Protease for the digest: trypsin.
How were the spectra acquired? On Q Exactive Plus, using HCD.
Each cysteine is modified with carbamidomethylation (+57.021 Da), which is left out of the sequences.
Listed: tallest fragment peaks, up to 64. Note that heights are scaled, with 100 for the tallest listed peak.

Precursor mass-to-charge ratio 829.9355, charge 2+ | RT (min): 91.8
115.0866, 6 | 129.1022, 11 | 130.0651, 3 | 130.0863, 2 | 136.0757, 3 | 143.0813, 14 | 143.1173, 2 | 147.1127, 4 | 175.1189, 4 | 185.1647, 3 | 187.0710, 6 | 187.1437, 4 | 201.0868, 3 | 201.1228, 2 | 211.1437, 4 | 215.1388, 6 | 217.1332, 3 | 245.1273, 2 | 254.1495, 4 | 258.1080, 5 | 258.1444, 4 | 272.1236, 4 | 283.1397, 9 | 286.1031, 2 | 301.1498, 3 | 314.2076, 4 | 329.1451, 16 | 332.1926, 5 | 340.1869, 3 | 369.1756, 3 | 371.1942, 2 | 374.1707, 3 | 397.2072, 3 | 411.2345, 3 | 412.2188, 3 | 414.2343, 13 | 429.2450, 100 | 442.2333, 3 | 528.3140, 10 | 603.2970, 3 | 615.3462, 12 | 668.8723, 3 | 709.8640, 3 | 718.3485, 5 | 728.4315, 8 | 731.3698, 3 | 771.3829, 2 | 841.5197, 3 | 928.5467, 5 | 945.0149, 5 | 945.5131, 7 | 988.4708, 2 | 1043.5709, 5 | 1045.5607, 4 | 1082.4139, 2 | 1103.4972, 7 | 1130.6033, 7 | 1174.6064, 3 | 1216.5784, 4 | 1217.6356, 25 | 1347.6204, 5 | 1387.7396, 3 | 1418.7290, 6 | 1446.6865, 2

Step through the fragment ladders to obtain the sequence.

The precursor appears at m/z 829.9355 with charge 2+; its neutral mass is 1657.856 Da.

Starting from water plus a proton (19.018), the y series reads from the C-terminus:
y1 147.1127: +128.0949 = K
y3 332.1926: +185.0799 = a gap that fits A + N, or G + Q (order open)
y4 429.2450: +97.0524 = P
y5 528.3140: +99.0690 = V
y6 615.3462: +87.0322 = S
y7 728.4315: +113.0853 = L/I
y8 841.5197: +113.0882 = L/I
y9 928.5467: +87.0270 = S
y10 1043.5709: +115.0242 = D
y11 1130.6033: +87.0324 = S
y12 1217.6356: +87.0323 = S
y14 1387.7396: +170.1040 = a gap that fits A + V, or G + L/I (order open)
From the end of the y ladder to the whole peptide (MH+): 271.12 = a gap that fits D + R (order open)

The b-ion series, read from the N-terminus, with a start of 1.007 (one proton):
b2 143.0813: +142.0740 = a gap consistent with A + A
b3 272.1236: +129.0423 = E
b4 329.1451: +57.0215 = G
b5 442.2333: +113.0882 = L/I

Sequence with mass gaps: [142.0740 Da]EGLSSDSLLSVP[185.0799 Da]K. Any L could be I.

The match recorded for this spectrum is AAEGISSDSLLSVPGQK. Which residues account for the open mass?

Gap 142.0740 -> AA (142.074)
Gap 185.0799 -> GQ (185.080)
Whole peptide: calculated 1657.852 Da, measured 1657.856.

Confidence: firm
Peak annotations: {"115.0866": "a2", "129.1022": "y1-H2O", "130.0863": "y1-NH3", "143.0813": "b2", "147.1127": "y1", "187.0710": "int(EG)", "201.0868": "int(AE)", "201.1228": "int(IS)", "254.1495": "int(VPG)", "258.1080": "int(AEG)", "258.1444": "y2-NH3", "272.1236": "b3", "283.1397": "int(PGQ)", "301.1498": "a4", "329.1451": "b4", "332.1926": "y3", "371.1942": "int(AEGI)", "411.2345": "y4-H2O", "412.2188": "y4-NH3", "414.2343": "a5", "429.2450": "y4", "442.2333": "b5", "528.3140": "y5", "615.3462": "y6", "728.4315": "y7", "841.5197": "y8", "928.5467": "y9", "1043.5709": "y10", "1130.6033": "y11", "1217.6356": "y12", "1387.7396": "y14"}
Probably mixed in: TLVMLDEQGEQLER [z=2] - y1 175.1189, b2 215.1388, b3 314.2076, y6 731.3698, y8 988.4708, y9 1103.4972, y10 1216.5784, y11 1347.6204, y12 1446.6865